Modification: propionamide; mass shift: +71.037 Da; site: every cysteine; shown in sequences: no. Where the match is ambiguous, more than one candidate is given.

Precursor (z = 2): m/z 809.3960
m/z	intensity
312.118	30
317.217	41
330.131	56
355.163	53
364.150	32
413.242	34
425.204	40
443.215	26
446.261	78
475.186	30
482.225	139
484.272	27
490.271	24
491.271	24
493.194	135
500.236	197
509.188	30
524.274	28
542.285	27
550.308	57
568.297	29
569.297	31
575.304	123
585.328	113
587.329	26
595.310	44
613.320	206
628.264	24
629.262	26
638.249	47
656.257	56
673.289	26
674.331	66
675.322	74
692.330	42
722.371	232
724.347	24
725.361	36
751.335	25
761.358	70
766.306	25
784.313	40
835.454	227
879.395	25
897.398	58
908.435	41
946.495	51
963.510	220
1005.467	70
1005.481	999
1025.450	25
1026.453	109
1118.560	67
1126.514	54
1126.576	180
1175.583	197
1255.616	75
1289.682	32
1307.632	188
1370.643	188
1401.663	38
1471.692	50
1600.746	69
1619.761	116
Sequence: EAELGLPFSPLCDR (firm)
Formula: C71H112N18O23S
Calculated mass: 1616.7868 Da
Precursor mass error: -5.8 ppm
Share of listed intensity explained: 42%
Bonds covered: 7 of 13
Neutral mass: 1616.777 Da
Fragment assignments: 674.331 y5, 761.358 y6, 908.435 y7, 1005.481 y8, 1118.560 y9, 1175.583 y10, 330.131 b3, 443.215 b4, 500.236 b5, 613.320 b6, 312.118 b3-18, 425.204 b4-18, 482.225 b5-18, 595.310 b6-18, 585.328 a6, 413.242 internal ELGL

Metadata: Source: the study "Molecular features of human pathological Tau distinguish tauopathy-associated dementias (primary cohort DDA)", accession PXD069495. This sample is of Homo sapiens origin. Protease used: trypsin. Acquired on timsTOF Pro.